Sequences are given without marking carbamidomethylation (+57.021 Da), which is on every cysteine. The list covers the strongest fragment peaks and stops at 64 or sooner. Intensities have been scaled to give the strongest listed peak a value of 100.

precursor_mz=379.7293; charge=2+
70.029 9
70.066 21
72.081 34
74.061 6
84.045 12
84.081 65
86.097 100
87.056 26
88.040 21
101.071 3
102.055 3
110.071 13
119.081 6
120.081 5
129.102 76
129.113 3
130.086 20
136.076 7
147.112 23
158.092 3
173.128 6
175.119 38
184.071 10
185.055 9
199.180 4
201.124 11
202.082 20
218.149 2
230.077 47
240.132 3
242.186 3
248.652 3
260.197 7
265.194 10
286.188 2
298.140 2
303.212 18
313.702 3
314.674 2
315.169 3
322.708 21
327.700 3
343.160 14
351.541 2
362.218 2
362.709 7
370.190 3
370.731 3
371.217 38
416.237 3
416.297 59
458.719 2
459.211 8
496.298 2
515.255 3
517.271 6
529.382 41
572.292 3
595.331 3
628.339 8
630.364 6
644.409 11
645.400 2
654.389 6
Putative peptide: GGDLLKR, likely; or GDGLLKR, unlikely
These differ by one swap of neighbours.
Assigned peaks for the first candidate: 84.081 = immonium K-NH3, 86.097 = immonium L/I, 87.056 = a2+, 88.040 = immonium D, 129.113 = immonium R, 158.092 = y1-NH3+, 175.119 = y1+, 202.082 = a3+, 230.077 = b3+, 242.186 = LK internal, 265.194 = y4++, 286.188 = y2-NH3+, 303.212 = y2+, 313.702 = y5-H2O++, 322.708 = y5++, 343.160 = b4+, 371.217 = parent-NH3++, 416.297 = y3+, 529.382 = y4+, 644.409 = y5+

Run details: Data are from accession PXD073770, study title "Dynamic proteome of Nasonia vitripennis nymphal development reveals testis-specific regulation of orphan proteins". Biological source: Nasonia vitripennis. Tissues crushed in liquid nitrogen, lysed in PBS with 0.1% SDS and protease inhibitors; 15 µg short-run SDS-PAGE, single band in-gel reduced, alkylated, trypsin-digested; label-free nanoLC-MS/MS on Q Exactive HF. The digest was prepared with trypsin. Instrument for these spectra: Q Exactive HF.